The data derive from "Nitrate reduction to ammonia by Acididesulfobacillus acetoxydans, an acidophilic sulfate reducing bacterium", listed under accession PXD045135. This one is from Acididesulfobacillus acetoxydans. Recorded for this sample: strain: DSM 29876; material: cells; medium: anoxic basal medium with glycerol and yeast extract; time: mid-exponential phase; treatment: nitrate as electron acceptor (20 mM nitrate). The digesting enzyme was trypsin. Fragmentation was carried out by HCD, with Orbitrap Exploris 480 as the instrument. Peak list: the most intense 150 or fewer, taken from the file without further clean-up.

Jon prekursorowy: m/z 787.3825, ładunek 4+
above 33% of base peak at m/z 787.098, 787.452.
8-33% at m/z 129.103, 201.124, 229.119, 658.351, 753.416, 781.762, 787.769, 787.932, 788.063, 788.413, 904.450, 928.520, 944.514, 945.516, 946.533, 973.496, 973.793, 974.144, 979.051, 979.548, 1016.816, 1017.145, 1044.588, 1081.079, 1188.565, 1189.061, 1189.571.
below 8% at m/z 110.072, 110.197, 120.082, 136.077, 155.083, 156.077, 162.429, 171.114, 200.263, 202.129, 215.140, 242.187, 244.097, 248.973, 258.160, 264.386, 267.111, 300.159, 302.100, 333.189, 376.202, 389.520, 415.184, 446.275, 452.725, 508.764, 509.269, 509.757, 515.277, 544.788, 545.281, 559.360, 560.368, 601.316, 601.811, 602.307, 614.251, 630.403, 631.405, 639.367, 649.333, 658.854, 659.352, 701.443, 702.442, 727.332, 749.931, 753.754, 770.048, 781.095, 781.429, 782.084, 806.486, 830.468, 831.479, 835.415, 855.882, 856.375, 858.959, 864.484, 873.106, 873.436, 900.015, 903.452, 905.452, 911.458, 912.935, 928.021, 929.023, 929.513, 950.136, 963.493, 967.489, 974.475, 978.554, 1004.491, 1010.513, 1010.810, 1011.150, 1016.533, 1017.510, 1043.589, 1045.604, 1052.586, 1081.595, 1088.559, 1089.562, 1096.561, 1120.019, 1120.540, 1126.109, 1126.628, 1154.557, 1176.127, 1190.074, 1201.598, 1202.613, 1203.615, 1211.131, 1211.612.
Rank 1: VEADDLKPLDNLLNVQQYEALLAEEEH, carrying a calcium ion in place of two protons (+37.947 Da) at an undetermined site [tentative]
Precursor neutral mass: 3145.501 Da
Peak labels:
y1	156.077
y5	614.251
y6	727.332
y8	911.458
y14²⁺	855.882
y20²⁺	1188.565
y21³⁺	835.415
y22³⁺	873.106
b2	229.119
b3	300.159
b4	415.184
b10	1096.561
y2-H2O	267.111
b17-H2O²⁺	944.514
b21-H2O²⁺	1201.598
a2	201.124
internal ADD	302.100
imm H	110.072
imm Y	136.077
a2 isotope	202.129
y22³⁺ isotope	873.436
y20²⁺ isotope	1189.061
y20²⁺ 2nd isotope	1189.571
y20²⁺ 3rd isotope	1190.074